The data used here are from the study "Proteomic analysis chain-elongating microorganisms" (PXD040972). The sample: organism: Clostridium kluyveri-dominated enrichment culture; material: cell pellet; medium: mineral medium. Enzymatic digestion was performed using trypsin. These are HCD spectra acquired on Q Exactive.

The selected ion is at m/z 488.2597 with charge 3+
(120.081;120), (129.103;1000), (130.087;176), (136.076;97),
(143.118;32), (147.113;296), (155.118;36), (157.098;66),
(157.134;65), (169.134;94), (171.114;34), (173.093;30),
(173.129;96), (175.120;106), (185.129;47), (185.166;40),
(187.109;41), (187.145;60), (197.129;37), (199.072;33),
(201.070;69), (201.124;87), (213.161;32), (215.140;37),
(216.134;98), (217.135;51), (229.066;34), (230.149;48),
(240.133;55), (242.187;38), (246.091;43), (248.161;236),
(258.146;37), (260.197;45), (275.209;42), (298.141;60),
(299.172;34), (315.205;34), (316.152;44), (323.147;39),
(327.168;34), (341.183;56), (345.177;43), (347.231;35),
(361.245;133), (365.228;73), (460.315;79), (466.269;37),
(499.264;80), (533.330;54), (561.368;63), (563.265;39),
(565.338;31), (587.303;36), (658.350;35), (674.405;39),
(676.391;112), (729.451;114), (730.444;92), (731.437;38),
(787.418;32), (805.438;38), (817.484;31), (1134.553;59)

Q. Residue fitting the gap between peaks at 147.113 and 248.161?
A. Gap of 101.048 observed, consistent with residue mass 101.048 for threonine (T).

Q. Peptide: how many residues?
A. Its length is 13 residues.

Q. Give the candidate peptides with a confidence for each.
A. {"LSKEEAEDTVITK": 0.99}

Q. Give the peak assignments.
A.
- y1, 147.113
- y2, 248.161
- y3, 361.245
- y4, 460.315
- y5, 561.368
- y6, 676.391
- y7, 805.438
- y10, 1134.553
- b2, 201.124
- b5, 587.303
- b6, 658.350
- y1-H2O, 129.103
- y1-NH3, 130.087
- y2-H2O, 230.149
- y7-H2O, 787.418
- a2, 173.129
- internal-DTV-H2O, 298.141
- internal-DTV, 316.152
- internal-SKE-H2O, 327.168
- internal-SKE, 345.177

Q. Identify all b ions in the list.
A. b2, b5 and b6.

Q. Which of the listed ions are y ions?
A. y1, y2, y3, y4, y5, y6, y7 and y10.